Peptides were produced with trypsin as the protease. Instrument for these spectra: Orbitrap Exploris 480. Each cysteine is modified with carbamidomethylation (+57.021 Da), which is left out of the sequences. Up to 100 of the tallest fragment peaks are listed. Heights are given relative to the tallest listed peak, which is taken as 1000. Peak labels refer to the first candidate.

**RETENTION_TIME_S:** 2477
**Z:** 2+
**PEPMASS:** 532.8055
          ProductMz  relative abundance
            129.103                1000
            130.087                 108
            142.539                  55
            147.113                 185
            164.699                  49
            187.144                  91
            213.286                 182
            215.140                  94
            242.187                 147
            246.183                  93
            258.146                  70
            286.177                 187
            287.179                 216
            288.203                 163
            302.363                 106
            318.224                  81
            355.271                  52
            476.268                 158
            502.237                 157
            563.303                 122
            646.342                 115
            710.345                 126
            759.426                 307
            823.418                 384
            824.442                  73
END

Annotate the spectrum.
m/z 129.103: y1-18
m/z 130.087: y1-17
m/z 147.113: y1
m/z 242.187: b2
m/z 258.146: y2-18
m/z 355.271: b3
m/z 476.268: y4
m/z 563.303: y5
m/z 646.342: y6-64
m/z 710.345: y6
m/z 759.426: y7-64
m/z 823.418: y7

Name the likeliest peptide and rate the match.
LKIM(ox)SSIEK
Conf.: near certain